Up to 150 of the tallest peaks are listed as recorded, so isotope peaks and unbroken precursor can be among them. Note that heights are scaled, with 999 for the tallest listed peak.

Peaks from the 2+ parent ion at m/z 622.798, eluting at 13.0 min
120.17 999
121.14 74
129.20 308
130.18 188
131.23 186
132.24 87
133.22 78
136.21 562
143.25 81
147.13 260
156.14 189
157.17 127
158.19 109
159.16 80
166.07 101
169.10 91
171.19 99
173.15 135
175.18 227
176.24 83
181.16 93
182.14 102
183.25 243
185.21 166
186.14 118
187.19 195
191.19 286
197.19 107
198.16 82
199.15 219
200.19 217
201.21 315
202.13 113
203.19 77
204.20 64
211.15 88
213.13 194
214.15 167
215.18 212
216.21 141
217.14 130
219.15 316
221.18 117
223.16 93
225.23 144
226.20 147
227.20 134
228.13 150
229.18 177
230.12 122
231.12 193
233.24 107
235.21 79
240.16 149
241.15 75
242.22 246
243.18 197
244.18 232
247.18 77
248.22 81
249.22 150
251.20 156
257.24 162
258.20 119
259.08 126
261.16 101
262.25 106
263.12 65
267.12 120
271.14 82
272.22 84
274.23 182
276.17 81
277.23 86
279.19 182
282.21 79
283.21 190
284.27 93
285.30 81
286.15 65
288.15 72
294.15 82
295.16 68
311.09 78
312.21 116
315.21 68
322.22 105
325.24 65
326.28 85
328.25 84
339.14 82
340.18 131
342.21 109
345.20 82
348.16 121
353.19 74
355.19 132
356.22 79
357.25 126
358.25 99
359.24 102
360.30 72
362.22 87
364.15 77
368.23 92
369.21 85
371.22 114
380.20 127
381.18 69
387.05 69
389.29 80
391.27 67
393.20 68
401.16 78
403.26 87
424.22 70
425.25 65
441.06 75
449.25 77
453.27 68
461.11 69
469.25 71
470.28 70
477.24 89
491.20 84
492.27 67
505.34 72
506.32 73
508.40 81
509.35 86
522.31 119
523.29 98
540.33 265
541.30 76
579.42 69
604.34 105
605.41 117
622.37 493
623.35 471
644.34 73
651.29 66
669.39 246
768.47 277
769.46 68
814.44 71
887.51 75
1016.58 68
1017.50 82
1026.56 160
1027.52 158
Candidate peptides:
1. FAEEVEHEVR, probability 99%
Modifications: none
Share of listed intensity explained: 16%
Cleavages seen: 8 of 9
Source protein: Complex III assembly factor LYRM7 isoform X1 (726662, A0A7M7GSW9)
Protein positions: 60-69
Protein's organism: Apis mellifera
Peaks accounted for: 219.15 (b2); 201.21 (b2-H2O); 191.19 (a2); 768.47 (y6); 540.33 (y4); 669.39 (y5); 175.18 (y1); 274.23 (y2); 257.24 (y2-NH3); 1026.56 (y8); 348.16 (b3); 522.31 (y4-H2O); 477.24 (b4); 403.26 (y3); 541.30 (y4 13C); 814.44 (a7); 769.46 (y6 13C); 651.29 (y5-H2O)

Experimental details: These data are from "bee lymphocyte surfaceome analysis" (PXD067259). Biological source: Apis mellifera. The sample: material: hemocytes; extract: cell-surface tryptic shaving peptides. enzyme=trypsin. Measured on Orbitrap Exploris 240 (HCD). Fragment tolerance: 0.5 m/z.